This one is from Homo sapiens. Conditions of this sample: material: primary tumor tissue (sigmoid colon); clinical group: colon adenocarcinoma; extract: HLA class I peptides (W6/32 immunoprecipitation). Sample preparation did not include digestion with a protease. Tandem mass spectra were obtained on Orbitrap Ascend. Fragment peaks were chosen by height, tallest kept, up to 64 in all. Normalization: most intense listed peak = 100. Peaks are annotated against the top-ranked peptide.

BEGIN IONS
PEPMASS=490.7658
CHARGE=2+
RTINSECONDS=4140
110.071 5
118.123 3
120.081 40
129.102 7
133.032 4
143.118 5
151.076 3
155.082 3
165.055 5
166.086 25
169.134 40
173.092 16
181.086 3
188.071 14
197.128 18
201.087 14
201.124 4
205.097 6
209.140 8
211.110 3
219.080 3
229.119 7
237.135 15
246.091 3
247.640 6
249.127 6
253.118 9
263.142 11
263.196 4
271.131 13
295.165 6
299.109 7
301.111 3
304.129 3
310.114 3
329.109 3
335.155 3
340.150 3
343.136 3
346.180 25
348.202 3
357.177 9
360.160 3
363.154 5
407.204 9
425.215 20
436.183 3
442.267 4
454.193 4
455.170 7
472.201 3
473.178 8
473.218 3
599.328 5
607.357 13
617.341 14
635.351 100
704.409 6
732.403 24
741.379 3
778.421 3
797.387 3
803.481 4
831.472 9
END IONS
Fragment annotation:
y(2)	249.127
y(3)	346.180
b(2)	237.135
b(4)	425.215
b(6)	635.351
b(7)	732.403
b(8)	831.472
b(4)-H2O	407.204
b(6)-H2O	617.341
a(2)	209.140
a(6)	607.357
a(7)	704.409
a(8)	803.481
Imm-H	110.071
Possible identities:
  HVSTPLPVM (99%)
Precursor mass error: +1.0 ppm
Explained intensity: 41%
Bond coverage: 5 of 8
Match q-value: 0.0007
Protein: Polyamine deacetylase HDAC10 (HDAC10, Q969S8)
Species: Homo sapiens
Residues whose order the peaks leave open: H1-V2, S3-T4, P5-L6